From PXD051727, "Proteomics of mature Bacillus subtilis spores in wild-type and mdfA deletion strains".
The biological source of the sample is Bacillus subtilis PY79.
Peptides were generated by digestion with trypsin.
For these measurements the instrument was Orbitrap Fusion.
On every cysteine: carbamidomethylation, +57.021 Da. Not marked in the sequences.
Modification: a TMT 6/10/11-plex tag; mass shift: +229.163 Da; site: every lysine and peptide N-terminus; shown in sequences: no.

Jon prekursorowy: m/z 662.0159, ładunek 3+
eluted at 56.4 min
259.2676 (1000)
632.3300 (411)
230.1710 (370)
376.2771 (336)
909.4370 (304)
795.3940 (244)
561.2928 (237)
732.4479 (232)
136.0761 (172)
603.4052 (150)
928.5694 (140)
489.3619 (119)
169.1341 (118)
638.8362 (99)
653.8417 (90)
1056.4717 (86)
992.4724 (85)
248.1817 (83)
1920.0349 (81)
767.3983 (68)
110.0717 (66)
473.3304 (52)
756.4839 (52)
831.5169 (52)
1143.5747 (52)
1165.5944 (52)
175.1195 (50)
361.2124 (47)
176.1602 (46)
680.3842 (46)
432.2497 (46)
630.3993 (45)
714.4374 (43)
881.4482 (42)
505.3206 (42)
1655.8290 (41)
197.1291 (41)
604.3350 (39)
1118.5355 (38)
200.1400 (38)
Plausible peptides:
  MAEAYNM[Oxidation]PVENIK (prob. 0.99)
Calculated monoisotopic mass: 1983.0211 Da
Error: +2.4 ppm
Intensity explained: 63%
Cleavages seen: 12 of 12
Protein match: Trigger factor (tig, P80698)
Precursor neutral mass: 1983.026 Da
Fragment matches:
259.2676 (1000) none
632.3300 (411) b4
230.1710 (370) intact tag
376.2771 (336) y1
909.4370 (304) b6
795.3940 (244) b5
561.2928 (237) b3
732.4479 (232) y4
136.0761 (172) immonium Y
603.4052 (150) y3
928.5694 (140) y6
489.3619 (119) y2
169.1341 (118) internal PV-CO
638.8362 (99) none
653.8417 (90) none
1056.4717 (86) b7
992.4724 (85) b7-CH4SO
248.1817 (83) none
1920.0349 (81) none
767.3983 (68) a5
110.0717 (66) none
473.3304 (52) none
756.4839 (52) none
831.5169 (52) y5
1143.5747 (52) none
1165.5944 (52) none
175.1195 (50) none
361.2124 (47) b1
176.1602 (46) none
680.3842 (46) none
432.2497 (46) b2
630.3993 (45) none
714.4374 (43) y4-H2O
881.4482 (42) a6
505.3206 (42) none
1655.8290 (41) none
197.1291 (41) internal PV
604.3350 (39) a4
1118.5355 (38) none
200.1400 (38) none